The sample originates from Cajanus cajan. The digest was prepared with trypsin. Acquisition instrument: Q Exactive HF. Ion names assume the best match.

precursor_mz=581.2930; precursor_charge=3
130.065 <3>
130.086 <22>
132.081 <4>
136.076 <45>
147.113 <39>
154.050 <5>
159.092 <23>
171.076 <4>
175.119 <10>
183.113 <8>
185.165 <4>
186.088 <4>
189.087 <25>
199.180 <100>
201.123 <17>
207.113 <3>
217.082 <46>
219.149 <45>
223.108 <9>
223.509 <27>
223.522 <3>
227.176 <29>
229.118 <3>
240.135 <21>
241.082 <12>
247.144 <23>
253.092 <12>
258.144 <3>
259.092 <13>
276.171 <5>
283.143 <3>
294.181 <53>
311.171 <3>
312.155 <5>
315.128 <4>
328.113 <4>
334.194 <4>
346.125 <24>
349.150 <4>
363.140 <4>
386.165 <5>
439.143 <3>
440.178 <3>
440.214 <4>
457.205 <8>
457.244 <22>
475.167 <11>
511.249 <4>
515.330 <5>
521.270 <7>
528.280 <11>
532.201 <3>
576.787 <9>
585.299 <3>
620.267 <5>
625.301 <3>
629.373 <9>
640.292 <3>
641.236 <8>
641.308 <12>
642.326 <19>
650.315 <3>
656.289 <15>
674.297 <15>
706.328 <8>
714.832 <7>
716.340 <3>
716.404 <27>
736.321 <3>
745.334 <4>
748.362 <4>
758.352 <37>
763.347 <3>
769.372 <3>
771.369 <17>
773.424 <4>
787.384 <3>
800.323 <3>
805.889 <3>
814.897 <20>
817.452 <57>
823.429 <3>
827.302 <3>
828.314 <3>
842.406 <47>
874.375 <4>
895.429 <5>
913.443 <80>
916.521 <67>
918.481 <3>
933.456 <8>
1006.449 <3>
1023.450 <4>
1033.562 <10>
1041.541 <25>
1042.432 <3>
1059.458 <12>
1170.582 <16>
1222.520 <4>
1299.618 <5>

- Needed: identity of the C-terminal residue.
  Residue: lysine (K).

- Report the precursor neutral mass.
  1740.857 Da, obtained as 3 × (m/z − 1.00728).

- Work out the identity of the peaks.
  130.086: y(1)-NH3
136.076: immonium Y
147.113: y(1)
183.113: internal LS-H2O
186.088: internal NA
189.087: internal SE-CO
199.180: a(2)
201.123: internal LS
217.082: internal SE
227.176: b(2)
240.135: internal EK-H2O
241.082: internal EE-H2O
258.144: internal EK
259.092: internal EE
276.171: y(2)-H2O
294.181: y(2)
315.128: internal AEN
328.113: internal SEE-H2O
346.125: internal SEE
349.150: internal NAY
386.165: internal AAEN
440.214: y(3)-NH3
457.244: y(3)
475.167: internal SEEE
521.270: y(9)++
528.280: y(4)
576.787: y(10)-H2O++
625.301: y(5)-NH3
641.308: y(11)-H2O++
642.326: y(5)
650.315: y(11)++
706.328: y(12)-NH3++
714.832: y(12)++
716.340: b(13)-NH3++
758.352: y(13)++
771.369: y(6)
805.889: y(14)-H2O++
814.897: y(14)++
842.406: y(7)
895.429: y(8)-H2O
913.443: y(8)
1041.541: y(9)
1170.582: y(10)
1299.618: y(11)

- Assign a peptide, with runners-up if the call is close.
  ILSEEEKAAENAYFK (99%)
Apparently also in the isolation window: FVVTSNGAVLR, 2+, precursor 581.83. Ions: y(1) 175.119, b(2) 247.144, y(5) 515.330, y(6) 629.373, y(7) 716.404, y(8) 817.452, y(9) 916.521